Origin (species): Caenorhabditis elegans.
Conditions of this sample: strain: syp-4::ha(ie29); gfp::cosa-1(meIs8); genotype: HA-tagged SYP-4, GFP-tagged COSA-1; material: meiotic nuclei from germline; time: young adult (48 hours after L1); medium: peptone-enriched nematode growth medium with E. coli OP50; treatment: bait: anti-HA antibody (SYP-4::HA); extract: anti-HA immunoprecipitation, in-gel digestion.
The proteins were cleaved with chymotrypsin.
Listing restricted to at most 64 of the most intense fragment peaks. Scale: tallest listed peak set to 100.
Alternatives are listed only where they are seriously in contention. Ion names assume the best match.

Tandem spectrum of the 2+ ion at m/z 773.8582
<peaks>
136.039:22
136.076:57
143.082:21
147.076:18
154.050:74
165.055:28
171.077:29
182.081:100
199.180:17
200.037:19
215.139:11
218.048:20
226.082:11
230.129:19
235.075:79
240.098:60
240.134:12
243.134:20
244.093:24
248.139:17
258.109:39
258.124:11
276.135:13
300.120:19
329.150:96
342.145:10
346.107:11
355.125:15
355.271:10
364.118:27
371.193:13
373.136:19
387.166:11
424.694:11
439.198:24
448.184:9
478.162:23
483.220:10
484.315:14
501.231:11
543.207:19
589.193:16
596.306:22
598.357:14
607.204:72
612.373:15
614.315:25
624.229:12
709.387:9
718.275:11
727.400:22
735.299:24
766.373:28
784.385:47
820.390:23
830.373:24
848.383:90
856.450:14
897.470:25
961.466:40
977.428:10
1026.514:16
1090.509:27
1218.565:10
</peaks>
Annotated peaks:
y1 +Y: 182.081
y2 +F: 329.150
b2 +SM[Oxidation]: 235.075
b3 +E: 364.118
b4 +N: 478.162
b5 +E: 607.204
b6 +K: 735.299
b7 +L: 848.383
b7²⁺: 424.694
b8 +I: 961.466
b9 +E: 1090.509
b10 +Q: 1218.565
y3-H2O: 439.198
b2-CH4SO: 171.077
b3-CH4SO: 300.120
b3-H2O: 346.107
b5-CH4SO: 543.207
b5-H2O: 589.193
b6-NH3: 718.275
b7-CH4SO: 784.385
b7-H2O: 830.373
b8-CH4SO: 897.470
b9-CH4SO: 1026.514
a7: 820.390
internal-IE-CO: 215.139
internal-EN-H2O: 226.082
internal-EQ-H2O: 240.098
internal-IE: 243.134
internal-EN: 244.093
internal-QF-CO: 248.139
internal-EQ: 258.109
internal-QF: 276.135
internal-ENE-H2O: 355.125
internal-KLI: 355.271
internal-IEQ: 371.193
internal-ENE: 373.136
internal-EKLI: 484.315
internal-ENEK: 501.231
Y immonium: 136.076
Peptide: SM[Oxidation]ENEKLIEQFY - 99%
Modifications: oxidation on M2; Precursor error: -0.2 ppm; Share of listed intensity explained: 72%; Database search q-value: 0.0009; Measured neutral mass: 1545.702 Da